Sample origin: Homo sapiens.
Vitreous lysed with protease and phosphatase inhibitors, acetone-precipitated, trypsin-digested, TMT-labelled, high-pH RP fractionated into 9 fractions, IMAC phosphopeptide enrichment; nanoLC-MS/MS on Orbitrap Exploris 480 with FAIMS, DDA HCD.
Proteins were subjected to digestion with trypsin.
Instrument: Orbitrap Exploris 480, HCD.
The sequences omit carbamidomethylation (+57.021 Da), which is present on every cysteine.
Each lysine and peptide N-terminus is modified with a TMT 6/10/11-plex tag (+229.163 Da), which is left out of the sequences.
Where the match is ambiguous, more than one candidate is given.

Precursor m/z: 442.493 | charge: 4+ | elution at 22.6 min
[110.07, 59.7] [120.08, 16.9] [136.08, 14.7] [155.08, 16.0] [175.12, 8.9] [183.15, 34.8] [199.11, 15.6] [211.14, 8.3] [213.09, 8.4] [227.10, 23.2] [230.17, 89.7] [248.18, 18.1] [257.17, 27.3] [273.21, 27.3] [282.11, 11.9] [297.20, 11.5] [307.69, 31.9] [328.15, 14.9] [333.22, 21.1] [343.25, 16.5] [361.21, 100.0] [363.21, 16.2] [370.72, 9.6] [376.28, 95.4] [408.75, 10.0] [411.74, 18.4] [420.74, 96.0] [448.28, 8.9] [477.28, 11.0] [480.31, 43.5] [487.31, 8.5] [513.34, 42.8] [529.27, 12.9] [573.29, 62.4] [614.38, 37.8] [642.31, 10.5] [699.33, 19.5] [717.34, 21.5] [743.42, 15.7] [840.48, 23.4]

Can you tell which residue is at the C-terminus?
That is lysine (K).

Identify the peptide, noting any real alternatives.
MPDSGPLPETHK
Reliability: 99%

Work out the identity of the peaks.
361.21,b1
420.74,y5^2
376.28,y1
230.17,cleaved tag
573.29,b3
110.07,Imm-H
513.34,y2
614.38,y3
183.15,internal PL-CO
307.69,y3^2
257.17,y2^2
840.48,y5
227.10,internal PE
717.34,b5
333.22,a1
699.33,b5-H2O
411.74,y5-H2O^2
363.21,y4-H2O^2
155.08,internal GP
743.42,y4
199.11,internal PE-CO
328.15,internal PET
477.28,y6^2
642.31,b4-H2O
213.09,internal PD
211.14,internal PL

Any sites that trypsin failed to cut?
The peptide contains none.

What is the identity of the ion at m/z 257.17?
The signal at m/z 257.17 corresponds to y2^2, namely the last 2 residues (HK), charge 2+.

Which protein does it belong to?
Neurosecretory protein VGF (VGF, O15240), residues 235 to 246.